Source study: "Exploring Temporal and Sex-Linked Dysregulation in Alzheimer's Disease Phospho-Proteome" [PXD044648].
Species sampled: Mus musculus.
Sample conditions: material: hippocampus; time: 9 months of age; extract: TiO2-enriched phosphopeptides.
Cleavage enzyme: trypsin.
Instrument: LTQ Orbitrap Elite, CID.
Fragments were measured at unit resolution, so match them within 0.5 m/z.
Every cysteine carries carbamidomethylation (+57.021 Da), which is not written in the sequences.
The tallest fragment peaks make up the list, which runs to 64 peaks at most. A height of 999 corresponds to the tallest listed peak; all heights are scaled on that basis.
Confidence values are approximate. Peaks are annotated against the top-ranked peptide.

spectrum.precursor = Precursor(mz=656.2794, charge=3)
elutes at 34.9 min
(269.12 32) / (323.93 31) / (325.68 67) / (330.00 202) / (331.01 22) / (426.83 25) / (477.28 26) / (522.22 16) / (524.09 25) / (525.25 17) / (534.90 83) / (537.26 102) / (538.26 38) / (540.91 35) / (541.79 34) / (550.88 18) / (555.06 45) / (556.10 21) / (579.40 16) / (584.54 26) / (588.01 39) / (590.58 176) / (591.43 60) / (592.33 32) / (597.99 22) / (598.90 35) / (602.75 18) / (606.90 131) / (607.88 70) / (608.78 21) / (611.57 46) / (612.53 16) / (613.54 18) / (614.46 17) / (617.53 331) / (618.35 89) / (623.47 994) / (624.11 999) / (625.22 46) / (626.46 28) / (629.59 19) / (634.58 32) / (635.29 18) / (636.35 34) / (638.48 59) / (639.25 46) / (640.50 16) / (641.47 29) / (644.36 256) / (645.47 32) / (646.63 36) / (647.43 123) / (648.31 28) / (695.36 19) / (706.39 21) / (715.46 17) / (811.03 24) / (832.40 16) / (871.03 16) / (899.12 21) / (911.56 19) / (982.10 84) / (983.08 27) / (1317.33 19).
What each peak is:
y4^2+ 269.12
y5^2+ 325.68
b4-17 330.00
y7^2+ 426.83
y9^2+ 534.90
y4 537.26
y4 iso1 538.26
b7 617.53
b7 iso1 618.35
prec-98^3+ 624.11
y14^2+ 811.03
b9 899.12
Best hit: GSSDGRGS(ph)DSESDLPHRK
Probability: 0.65
Not ruled out: GSS(ph)DGRGSDSESDLPHRK (0.20); GS(ph)SDGRGSDSESDLPHRK (0.10)
From protein: LIM and calponin homology domains-containing protein 1 (Limch1, Q3UH68) | Location: 224-241